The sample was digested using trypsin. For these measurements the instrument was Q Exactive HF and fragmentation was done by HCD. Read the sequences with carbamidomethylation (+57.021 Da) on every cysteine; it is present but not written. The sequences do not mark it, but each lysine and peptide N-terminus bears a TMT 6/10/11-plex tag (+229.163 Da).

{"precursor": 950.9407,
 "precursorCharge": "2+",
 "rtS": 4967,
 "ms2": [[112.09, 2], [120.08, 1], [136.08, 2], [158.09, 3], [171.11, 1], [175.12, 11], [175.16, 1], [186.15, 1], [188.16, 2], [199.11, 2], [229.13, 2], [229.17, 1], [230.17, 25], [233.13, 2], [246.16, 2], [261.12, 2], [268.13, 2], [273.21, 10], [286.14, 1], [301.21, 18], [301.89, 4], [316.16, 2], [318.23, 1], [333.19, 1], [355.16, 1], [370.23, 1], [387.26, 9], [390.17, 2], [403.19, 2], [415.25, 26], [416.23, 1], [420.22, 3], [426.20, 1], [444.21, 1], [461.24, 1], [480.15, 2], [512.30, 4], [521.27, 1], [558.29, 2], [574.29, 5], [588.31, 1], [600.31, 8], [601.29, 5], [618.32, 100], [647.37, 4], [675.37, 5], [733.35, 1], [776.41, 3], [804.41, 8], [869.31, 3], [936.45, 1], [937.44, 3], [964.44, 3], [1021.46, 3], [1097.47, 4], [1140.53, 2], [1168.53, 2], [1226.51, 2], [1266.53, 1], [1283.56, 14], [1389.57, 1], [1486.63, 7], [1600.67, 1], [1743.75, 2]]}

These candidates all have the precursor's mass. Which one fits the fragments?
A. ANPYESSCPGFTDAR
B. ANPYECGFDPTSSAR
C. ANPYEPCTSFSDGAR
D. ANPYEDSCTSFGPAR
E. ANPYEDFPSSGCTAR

B (ANPYECGFDPTSSAR). Totals of matched b and y ions: 12 for A, 22 for B, 12 for C, 12 for D and 12 for E.

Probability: 99%
Identified fragments: 175.12: y1; 246.16: y2; 333.19: y3; 420.22: y4; 521.27: y5; 618.32: y6; 733.35: y7; 937.44: y9; 1097.47: y10; 1226.51: y11; 1389.57: y12; 1486.63: y13; 1600.67: y14; 301.21: b1; 415.25: b2; 512.30: b3; 675.37: b4; 804.41: b5; 964.44: b6; 1021.46: b7; 1168.53: b8; 1283.56: b9; 158.09: y1-NH3; 229.13: y2-NH3; 316.16: y3-NH3; 403.19: y4-NH3; 600.31: y6-H2O; 601.29: y6-NH3; 1266.53: b9-NH3; 273.21: a1; 387.26: a2; 647.37: a4; 776.41: a5; 936.45: a6; 1140.53: a8; 171.11: int(PT-CO); 199.11: int(PT); 233.13: int(PY-CO); 261.12: int(PY); 268.13: int(PTS-H2O); 286.14: int(PTS); 390.17: int(PYE); 444.21: int(PTSSA); 480.15: int(CGFD); 112.09: imm(R-NH3); 120.08: imm(F); 136.08: imm(Y); 230.17: tag ion